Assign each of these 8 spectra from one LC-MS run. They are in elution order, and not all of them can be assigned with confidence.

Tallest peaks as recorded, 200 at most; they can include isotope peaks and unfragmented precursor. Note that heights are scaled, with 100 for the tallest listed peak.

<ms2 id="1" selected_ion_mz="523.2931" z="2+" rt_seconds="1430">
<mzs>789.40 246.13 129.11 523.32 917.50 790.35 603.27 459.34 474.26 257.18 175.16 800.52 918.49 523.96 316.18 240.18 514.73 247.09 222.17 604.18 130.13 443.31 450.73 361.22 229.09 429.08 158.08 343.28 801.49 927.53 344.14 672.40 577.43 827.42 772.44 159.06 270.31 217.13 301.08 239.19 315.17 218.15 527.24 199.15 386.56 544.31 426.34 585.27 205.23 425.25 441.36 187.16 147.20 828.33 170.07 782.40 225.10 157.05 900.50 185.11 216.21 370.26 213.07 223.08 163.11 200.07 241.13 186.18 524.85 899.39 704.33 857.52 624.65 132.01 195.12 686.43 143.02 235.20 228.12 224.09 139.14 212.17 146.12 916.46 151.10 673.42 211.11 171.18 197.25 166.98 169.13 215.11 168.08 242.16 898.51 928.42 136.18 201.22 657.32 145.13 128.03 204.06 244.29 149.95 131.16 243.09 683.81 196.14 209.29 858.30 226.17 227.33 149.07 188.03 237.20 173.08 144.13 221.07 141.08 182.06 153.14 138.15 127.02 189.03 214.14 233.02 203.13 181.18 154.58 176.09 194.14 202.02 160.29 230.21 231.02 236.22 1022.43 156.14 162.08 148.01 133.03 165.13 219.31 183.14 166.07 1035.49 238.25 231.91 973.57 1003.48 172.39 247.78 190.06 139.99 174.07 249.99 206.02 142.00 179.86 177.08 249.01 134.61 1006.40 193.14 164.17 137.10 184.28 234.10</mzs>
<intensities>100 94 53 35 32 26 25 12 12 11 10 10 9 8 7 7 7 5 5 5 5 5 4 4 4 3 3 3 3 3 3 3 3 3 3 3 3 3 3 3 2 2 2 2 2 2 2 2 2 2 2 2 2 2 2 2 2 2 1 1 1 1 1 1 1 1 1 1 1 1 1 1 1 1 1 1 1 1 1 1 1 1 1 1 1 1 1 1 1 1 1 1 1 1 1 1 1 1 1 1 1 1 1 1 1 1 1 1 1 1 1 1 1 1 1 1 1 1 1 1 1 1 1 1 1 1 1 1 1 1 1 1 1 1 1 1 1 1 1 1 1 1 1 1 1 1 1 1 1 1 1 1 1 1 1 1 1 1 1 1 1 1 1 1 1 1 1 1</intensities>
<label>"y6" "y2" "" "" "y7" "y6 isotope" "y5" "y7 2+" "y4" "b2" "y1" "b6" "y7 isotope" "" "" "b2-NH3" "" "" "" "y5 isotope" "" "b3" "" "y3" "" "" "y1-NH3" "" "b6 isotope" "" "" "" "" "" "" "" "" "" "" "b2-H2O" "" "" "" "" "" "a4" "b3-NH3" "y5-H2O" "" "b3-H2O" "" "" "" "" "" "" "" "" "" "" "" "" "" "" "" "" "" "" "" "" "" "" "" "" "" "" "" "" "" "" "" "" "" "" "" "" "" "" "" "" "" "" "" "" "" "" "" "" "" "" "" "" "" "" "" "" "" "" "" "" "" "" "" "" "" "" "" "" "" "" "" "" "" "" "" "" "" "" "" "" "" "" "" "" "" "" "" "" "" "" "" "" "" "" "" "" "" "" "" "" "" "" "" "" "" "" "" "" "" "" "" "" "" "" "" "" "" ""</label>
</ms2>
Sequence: KKWELDAR
ID confidence: fairly high
Intensity explained: 59%
Cleavages seen: 7 of 7
Observed mass: 1044.572 Da

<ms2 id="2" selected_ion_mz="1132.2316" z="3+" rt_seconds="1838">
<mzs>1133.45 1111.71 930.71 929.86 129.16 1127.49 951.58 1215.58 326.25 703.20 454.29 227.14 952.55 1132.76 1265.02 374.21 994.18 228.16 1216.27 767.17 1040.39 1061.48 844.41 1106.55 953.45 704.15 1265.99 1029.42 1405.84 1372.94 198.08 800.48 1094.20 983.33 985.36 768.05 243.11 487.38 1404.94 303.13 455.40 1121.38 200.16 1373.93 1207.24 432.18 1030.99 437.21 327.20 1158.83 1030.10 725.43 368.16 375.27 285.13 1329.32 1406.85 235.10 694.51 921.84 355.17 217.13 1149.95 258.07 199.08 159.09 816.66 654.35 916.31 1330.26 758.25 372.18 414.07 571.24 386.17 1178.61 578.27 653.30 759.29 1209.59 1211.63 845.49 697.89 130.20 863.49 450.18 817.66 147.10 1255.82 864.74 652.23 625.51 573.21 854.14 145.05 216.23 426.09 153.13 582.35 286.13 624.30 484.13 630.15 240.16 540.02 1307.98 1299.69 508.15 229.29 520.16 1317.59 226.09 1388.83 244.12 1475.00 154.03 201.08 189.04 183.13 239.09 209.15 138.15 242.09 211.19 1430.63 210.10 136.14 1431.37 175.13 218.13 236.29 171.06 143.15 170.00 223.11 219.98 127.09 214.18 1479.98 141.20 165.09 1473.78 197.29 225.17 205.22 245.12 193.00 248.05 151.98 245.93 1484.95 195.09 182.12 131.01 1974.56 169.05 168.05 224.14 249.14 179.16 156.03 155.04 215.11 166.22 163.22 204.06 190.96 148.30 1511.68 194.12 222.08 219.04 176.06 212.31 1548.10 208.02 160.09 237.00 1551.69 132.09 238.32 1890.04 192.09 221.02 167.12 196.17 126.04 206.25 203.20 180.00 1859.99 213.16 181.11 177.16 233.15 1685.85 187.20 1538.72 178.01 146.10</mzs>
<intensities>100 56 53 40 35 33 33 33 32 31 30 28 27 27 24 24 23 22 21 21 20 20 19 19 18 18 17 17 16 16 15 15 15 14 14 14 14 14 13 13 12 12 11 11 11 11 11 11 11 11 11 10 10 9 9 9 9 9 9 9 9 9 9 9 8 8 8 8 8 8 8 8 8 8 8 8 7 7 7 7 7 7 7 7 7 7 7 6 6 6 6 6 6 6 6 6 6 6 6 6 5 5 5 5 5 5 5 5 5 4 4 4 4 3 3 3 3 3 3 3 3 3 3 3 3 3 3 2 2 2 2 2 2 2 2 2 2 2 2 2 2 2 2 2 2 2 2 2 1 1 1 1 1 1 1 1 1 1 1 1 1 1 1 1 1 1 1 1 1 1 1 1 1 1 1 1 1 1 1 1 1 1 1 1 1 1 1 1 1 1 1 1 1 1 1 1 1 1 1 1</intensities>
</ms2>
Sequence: unassigned
Observed mass: 3393.673 Da

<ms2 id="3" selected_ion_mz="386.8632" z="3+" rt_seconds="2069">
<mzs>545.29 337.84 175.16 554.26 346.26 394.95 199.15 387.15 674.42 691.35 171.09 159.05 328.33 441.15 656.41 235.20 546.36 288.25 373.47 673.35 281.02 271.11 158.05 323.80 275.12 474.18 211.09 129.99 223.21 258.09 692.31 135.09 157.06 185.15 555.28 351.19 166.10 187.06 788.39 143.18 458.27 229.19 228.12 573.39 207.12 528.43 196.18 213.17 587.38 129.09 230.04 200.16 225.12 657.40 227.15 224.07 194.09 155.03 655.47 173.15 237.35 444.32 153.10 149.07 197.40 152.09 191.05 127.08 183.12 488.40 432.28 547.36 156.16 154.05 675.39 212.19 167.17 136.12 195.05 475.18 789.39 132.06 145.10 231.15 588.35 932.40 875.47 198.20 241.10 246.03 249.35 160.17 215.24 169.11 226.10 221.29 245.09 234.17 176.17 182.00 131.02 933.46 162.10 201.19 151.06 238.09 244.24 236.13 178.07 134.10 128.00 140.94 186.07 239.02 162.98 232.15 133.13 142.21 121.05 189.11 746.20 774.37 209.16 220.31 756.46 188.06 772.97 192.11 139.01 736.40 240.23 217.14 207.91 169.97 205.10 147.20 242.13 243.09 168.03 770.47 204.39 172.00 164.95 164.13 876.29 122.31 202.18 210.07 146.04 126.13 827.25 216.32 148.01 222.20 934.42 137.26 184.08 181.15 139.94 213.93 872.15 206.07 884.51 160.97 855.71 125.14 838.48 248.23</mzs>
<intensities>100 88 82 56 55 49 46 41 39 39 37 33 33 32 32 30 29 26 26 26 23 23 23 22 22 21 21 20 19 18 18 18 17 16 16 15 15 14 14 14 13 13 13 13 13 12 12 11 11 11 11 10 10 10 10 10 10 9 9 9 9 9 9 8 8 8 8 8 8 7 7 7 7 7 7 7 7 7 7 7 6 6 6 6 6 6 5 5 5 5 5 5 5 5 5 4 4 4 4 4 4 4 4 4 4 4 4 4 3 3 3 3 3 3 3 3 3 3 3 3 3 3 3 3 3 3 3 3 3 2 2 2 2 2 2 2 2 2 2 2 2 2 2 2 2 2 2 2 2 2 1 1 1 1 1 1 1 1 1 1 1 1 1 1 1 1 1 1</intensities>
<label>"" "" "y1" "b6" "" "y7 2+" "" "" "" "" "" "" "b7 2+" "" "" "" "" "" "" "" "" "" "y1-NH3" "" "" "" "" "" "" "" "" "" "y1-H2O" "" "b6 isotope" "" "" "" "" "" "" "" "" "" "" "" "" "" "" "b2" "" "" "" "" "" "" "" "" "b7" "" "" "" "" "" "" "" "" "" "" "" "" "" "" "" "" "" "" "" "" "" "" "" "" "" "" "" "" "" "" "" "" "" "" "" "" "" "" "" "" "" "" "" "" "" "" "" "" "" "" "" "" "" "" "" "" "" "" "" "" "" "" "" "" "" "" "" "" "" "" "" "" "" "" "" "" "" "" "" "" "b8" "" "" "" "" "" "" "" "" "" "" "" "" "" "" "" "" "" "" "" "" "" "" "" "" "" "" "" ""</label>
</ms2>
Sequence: AGLQPSTDDVR
ID confidence: medium
Alternatives: DPSAQDSIVAR [very low]
Another sequence also explains some of the peaks.
Observed mass: 1157.568 Da

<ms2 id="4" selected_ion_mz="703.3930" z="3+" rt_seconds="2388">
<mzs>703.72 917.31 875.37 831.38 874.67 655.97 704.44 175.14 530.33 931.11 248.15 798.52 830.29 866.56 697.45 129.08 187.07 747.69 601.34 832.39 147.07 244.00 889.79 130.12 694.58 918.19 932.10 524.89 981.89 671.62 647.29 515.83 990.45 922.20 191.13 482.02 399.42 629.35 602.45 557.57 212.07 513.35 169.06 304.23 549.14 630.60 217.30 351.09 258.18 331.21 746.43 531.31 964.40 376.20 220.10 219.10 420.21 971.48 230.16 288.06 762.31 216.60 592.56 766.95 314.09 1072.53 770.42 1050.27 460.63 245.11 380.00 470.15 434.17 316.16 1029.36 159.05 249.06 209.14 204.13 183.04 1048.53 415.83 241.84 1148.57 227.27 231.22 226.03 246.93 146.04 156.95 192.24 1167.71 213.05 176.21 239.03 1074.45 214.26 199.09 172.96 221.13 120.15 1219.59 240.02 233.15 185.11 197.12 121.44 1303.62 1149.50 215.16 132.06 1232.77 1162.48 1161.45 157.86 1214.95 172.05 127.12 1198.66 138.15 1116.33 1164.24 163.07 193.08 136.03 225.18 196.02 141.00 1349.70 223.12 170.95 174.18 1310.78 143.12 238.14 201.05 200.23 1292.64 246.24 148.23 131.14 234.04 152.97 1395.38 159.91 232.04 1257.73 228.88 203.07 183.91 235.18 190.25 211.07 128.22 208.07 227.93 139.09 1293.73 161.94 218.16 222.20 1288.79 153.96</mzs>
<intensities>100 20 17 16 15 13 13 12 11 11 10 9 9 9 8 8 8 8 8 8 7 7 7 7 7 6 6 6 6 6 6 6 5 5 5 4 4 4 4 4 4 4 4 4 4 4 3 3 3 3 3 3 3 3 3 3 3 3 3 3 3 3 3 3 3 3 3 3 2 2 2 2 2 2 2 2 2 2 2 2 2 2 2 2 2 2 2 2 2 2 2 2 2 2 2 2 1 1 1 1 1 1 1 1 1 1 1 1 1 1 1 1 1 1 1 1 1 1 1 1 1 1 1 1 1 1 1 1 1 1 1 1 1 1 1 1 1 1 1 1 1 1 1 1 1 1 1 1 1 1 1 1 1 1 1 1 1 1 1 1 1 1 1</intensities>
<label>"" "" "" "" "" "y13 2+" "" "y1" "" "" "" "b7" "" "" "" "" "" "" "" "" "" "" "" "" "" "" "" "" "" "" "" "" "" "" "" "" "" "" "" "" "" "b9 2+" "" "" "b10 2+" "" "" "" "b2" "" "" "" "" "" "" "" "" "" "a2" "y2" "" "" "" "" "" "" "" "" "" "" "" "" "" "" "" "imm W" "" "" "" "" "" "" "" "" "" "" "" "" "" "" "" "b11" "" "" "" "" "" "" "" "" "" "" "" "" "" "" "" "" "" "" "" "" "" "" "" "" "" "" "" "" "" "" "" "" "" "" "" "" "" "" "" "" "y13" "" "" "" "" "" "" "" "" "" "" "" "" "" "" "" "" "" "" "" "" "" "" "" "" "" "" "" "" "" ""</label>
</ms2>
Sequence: WALRGLTQVAAAELAPDGIR
ID confidence: medium
Observed mass: 2107.157 Da

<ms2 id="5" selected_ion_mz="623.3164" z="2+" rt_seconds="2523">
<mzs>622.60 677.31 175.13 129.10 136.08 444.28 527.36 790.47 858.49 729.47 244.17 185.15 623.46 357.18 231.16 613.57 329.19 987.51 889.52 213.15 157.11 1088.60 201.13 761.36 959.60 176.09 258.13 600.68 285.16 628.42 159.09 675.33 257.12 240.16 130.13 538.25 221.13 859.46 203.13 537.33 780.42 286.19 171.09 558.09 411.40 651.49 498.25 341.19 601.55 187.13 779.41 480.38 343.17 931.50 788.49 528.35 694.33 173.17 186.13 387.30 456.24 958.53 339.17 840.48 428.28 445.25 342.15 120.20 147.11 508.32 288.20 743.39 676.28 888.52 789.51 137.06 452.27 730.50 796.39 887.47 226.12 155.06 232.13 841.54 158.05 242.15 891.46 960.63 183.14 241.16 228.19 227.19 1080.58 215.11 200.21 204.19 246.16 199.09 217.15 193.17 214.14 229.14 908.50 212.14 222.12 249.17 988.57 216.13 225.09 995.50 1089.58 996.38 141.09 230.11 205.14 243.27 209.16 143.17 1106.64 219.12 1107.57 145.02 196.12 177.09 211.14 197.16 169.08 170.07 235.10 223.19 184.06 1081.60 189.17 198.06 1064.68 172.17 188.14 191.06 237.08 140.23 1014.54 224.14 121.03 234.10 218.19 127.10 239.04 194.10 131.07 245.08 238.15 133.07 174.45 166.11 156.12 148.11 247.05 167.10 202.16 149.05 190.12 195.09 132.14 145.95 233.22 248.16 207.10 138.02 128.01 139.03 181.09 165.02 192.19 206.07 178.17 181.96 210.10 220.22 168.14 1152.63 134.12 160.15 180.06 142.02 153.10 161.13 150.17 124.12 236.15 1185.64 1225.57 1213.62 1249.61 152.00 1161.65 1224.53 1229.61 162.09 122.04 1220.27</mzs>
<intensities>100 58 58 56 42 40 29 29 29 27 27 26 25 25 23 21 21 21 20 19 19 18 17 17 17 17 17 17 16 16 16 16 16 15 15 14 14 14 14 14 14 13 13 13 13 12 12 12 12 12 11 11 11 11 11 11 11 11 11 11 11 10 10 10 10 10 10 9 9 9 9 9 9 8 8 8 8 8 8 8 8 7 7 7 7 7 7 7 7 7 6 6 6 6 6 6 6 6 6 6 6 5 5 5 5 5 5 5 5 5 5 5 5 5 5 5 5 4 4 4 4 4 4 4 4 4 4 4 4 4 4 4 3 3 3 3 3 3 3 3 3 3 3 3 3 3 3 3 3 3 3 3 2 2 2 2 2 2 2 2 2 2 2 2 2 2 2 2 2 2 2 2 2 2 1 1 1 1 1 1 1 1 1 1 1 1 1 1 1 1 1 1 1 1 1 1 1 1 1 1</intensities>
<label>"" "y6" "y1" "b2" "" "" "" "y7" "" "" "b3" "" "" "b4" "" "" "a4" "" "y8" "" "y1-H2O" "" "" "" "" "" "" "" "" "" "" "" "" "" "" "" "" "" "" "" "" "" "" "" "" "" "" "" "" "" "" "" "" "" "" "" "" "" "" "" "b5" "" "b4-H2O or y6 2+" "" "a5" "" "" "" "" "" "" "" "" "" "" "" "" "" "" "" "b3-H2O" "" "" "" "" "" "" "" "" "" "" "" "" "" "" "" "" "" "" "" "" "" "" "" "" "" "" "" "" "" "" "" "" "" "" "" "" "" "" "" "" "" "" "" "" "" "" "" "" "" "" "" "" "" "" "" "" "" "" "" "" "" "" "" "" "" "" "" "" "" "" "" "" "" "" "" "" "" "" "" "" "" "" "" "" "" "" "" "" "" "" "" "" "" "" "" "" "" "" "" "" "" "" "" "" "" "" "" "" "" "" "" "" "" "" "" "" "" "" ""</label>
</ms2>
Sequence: AGDIVLPGSC[Carbamidomethyl]TR
ID confidence: fairly high
Intensity explained: 19%
Cleavages seen: 6 of 11
Observed mass: 1244.618 Da

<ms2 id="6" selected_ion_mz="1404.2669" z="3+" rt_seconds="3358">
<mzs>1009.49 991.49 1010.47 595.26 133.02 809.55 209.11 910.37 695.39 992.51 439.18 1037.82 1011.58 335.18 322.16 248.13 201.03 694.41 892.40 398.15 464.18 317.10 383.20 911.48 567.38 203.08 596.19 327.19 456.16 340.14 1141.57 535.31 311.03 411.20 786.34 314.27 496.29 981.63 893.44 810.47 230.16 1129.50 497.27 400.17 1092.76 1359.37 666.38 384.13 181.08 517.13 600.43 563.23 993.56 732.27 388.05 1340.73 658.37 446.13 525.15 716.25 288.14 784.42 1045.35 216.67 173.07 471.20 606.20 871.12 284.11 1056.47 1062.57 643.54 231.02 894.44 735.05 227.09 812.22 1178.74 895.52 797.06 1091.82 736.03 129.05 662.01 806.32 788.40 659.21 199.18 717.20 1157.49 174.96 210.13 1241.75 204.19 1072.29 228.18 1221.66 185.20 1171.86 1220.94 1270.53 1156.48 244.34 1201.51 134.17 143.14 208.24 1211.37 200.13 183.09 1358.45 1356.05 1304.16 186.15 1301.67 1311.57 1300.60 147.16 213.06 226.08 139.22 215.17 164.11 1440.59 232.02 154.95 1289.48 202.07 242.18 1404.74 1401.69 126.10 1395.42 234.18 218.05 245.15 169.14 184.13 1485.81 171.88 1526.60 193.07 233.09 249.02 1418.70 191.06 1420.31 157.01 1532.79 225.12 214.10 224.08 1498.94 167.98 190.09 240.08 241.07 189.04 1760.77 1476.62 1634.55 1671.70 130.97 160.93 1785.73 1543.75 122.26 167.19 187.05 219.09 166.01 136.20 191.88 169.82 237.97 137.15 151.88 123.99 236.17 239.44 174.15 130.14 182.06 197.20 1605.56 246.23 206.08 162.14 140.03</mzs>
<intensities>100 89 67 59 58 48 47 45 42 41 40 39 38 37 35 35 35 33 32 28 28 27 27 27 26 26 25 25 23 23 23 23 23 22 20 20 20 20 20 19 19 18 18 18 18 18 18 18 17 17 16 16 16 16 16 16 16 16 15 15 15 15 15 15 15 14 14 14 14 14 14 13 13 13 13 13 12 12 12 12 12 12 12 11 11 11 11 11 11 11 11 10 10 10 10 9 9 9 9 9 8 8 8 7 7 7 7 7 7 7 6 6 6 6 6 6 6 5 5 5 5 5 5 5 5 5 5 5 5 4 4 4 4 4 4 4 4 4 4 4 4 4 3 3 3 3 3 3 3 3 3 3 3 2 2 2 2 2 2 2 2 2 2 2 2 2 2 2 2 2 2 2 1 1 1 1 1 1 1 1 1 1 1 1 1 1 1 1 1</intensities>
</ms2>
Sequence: no reliable match
Observed mass: 4209.779 Da

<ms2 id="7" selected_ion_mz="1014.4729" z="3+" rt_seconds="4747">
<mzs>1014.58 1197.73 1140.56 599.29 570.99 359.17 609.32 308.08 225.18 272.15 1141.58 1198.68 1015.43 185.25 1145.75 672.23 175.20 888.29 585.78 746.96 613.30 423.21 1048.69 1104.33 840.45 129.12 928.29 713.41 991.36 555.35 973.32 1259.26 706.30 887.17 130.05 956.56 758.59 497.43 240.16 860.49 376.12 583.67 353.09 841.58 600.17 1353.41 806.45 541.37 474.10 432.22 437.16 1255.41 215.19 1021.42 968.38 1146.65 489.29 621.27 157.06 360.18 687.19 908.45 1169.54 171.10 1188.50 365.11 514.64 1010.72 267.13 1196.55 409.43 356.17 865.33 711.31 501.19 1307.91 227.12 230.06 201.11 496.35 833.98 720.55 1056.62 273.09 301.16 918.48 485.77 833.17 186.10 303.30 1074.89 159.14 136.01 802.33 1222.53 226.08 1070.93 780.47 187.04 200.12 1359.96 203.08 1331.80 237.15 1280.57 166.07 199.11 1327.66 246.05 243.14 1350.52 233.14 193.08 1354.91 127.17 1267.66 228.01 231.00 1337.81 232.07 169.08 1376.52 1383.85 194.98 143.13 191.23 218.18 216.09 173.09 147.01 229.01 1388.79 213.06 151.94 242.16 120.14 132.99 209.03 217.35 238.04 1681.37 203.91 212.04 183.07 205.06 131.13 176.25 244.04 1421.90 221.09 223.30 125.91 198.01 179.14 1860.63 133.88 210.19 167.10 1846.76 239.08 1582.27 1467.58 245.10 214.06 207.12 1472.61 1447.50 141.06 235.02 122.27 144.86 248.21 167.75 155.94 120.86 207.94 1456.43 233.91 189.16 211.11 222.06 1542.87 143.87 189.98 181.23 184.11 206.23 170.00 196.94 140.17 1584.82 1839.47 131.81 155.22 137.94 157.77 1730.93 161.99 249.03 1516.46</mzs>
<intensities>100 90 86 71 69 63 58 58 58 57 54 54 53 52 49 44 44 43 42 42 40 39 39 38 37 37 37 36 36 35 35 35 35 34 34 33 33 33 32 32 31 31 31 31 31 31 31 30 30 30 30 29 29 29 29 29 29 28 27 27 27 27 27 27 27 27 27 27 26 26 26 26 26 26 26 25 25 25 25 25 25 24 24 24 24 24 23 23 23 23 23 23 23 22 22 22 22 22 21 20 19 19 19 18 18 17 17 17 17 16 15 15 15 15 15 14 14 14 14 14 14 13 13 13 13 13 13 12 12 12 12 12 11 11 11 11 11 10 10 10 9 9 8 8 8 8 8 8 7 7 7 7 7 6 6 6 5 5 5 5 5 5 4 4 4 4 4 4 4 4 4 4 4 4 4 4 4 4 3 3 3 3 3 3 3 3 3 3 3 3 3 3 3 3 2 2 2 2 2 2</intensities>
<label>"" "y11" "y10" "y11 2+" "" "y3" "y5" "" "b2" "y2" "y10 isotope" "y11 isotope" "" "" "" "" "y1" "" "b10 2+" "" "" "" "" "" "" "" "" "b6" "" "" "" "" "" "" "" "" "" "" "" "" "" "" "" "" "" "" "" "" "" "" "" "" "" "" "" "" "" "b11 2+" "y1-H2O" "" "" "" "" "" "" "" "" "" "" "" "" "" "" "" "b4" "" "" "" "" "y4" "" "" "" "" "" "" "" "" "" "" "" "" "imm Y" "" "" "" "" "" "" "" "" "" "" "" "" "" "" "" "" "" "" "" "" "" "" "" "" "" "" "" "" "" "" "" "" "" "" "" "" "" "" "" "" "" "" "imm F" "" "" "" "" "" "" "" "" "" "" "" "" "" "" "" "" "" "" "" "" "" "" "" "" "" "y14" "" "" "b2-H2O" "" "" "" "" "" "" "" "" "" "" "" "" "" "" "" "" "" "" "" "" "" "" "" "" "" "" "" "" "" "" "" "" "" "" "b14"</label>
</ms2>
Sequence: SHM[Oxidation]EVLDDLNAAGFGNGVGPGVYDIHSPR picked at isotope +1
ID confidence: fairly high
Intensity explained: 20%
Cleavages seen: 14 of 28
Observed mass: 3040.397 Da (M+1 peak)

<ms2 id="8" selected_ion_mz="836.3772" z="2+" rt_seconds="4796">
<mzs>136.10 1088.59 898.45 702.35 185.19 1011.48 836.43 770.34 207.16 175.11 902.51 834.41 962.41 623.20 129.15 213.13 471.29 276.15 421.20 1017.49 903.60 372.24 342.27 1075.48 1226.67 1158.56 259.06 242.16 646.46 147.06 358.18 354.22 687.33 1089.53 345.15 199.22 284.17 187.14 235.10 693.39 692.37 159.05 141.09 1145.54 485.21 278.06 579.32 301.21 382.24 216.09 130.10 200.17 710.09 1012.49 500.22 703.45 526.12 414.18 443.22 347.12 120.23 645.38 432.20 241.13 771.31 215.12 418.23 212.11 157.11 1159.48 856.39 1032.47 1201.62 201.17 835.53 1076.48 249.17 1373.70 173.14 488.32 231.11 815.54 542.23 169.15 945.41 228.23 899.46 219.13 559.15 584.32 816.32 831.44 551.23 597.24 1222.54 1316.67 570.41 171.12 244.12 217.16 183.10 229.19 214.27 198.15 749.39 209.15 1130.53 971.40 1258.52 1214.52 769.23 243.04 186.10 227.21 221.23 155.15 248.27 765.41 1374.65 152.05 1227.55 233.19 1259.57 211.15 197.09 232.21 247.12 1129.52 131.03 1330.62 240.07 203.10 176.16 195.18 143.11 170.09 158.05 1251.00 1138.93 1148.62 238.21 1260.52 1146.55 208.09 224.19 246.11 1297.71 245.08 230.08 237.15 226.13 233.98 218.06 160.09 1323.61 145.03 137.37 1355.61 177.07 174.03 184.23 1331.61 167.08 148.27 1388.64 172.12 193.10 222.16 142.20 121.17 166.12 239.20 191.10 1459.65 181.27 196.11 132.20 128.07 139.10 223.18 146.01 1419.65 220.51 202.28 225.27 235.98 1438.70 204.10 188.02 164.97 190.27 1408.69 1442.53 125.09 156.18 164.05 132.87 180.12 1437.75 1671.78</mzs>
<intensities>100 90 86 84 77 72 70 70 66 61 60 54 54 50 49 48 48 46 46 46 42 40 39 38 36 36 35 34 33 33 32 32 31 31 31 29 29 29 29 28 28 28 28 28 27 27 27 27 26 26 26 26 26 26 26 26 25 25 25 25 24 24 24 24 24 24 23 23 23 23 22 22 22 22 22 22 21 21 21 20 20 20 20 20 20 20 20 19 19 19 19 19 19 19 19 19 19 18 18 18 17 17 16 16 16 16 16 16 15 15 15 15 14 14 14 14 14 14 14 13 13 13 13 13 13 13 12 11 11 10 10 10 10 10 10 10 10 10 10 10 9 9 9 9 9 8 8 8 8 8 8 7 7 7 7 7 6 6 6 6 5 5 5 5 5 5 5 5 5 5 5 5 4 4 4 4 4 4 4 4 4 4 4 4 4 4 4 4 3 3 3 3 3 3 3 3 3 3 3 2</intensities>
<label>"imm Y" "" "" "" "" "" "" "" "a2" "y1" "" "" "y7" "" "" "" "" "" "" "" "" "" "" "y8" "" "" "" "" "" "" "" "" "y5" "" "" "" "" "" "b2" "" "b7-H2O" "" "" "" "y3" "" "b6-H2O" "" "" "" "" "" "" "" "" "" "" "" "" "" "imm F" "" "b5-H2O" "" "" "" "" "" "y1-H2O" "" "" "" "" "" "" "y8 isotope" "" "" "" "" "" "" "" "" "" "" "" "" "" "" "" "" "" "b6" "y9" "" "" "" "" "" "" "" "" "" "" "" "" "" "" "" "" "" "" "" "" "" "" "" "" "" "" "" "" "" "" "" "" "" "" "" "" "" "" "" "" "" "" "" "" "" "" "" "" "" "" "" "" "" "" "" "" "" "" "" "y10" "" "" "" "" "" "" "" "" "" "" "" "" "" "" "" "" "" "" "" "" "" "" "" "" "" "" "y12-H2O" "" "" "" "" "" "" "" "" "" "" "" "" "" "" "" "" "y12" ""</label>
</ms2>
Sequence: AYGGTFLQFSDYM[Oxidation]R
ID confidence: fairly high
Intensity explained: 15%
Cleavages seen: 8 of 13
Observed mass: 1670.740 Da

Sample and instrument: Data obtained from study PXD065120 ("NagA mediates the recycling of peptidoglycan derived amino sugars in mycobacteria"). Sample origin: Mycolicibacterium smegmatis. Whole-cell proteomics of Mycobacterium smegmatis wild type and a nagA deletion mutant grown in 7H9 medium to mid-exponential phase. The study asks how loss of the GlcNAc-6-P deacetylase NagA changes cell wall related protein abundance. Digestion was done with trypsin. The experiment used Orbitrap Fusion as its mass spectrometer. Fragment tolerance: 0.5 m/z.